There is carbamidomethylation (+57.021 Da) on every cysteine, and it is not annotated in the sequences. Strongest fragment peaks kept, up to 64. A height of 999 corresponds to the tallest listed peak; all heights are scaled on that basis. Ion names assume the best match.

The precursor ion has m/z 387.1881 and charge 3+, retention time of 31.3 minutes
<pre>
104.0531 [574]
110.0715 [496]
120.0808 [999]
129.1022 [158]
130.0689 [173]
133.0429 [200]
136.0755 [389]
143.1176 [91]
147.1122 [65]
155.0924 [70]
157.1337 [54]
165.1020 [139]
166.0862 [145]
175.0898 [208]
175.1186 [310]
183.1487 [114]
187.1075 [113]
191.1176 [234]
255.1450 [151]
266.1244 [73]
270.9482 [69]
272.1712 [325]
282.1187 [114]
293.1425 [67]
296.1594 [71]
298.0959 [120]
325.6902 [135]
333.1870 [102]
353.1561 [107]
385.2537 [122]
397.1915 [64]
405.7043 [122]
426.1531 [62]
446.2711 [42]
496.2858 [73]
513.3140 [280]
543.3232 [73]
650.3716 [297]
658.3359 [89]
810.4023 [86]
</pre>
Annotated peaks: 175.1186 y1 | 272.1712 y2 | 385.2537 y3 | 513.3140 y4 | 650.3716 y5 | 325.6902 y5²⁺ | 810.4023 y6 | 405.7043 y6²⁺ | 255.1450 y2-NH3 | 496.2858 y4-NH3 | 397.1915 y6-NH3²⁺ | 175.0898 a2 | 266.1244 HQ internal | 298.0959 CH internal | 426.1531 CHQ internal | 104.0531 imm(M) | 110.0715 imm(H) | 120.0808 imm(F) | 133.0429 imm(C(cam))
Putative IDs:
- MAFCHQIPR (prob. 0.99)
Mods: only the fixed ones; Formula: C50H78N16O12S2; Calculated monoisotopic mass: 1158.5427 Da; Precursor error: -0.2 ppm; Bond coverage: 6 of 8; From protein: Hepatocyte growth factor-like protein (Mst1, P26928); Species: Mus musculus

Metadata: The sample is from Mus musculus. The sample: strain: CD1; material: plasma; extract: heparin-bound fraction; health: normal pancreas. Protease for the digest: trypsin. The data come from Q Exactive.